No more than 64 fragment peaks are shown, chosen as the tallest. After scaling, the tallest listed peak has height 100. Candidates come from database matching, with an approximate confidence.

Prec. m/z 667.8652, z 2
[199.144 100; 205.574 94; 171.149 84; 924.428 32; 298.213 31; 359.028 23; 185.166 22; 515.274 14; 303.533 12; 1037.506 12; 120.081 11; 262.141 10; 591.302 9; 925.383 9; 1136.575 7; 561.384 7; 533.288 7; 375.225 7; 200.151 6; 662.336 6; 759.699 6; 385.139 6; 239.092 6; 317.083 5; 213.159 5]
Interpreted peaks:
- 262.14: y2 +DK
- 375.23: y3 +I
- 591.30: y5 +SE
- 662.34: y6 +A
- 924.43: y8 +FD
- 1037.51: y9 +I
- 1136.58: y10 +V
- 199.14: b2 +VV
- 298.21: b3 +V
- 171.15: a2
- 185.17: int. VI-CO
- 213.16: int. VI
- 120.08: imm(F)
What it could be:
  VVVIFDASEIDK (0.99)
Formula: C61H99N13O20 | Explained intensity: 63% | Bond coverage: 7 of 11 | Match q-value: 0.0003 | Protein: Phosphoenolpyruvate synthase (ppsA, P42850) | Location: 395-406 | Measured neutral mass: 1333.716 Da

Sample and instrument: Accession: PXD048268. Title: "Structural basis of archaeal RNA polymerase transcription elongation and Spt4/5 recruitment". The analysed material came from Pyrococcus furiosus. The digest was prepared with trypsin. Spectrometer: Q Exactive HF.